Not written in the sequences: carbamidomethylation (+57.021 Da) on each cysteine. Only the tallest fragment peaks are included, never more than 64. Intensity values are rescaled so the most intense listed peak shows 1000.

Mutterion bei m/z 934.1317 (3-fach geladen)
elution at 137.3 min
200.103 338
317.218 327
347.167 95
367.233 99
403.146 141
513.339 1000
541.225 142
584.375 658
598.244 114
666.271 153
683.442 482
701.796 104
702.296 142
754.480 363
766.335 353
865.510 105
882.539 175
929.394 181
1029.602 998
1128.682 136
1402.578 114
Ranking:
1) AGAPDEGPAYTDADAAAQVFQAVAPVGLK - confident
Modifications: none; Chemical formula: C124H190N32O42; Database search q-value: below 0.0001; Organism: Chlamydomonas reinhardtii; Observed mass: 2799.373 Da; Order not fixed by the main ion series: A1-A3, P4-E6, P8-A9, T11-A15, A16-Q18, P25-V26, G27-K29
Annotation: b3 = 200.103; y3 = 317.218; internal VAPV = 367.233; internal TDAD = 403.146; y5 = 513.339; b6 = 541.225; y6 = 584.375; b7 = 598.244; y7 = 683.442; y8 = 754.480; b9 = 766.335; y9-NH3 = 865.510; y9 = 882.539; b10 = 929.394; y10 = 1029.602; y11 = 1128.682; b15 = 1402.578

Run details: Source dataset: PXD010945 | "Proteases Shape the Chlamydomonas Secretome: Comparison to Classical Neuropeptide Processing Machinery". Sample: Chlamydomonas reinhardtii. Proteolysis: trypsin. The instrument was Orbitrap Fusion.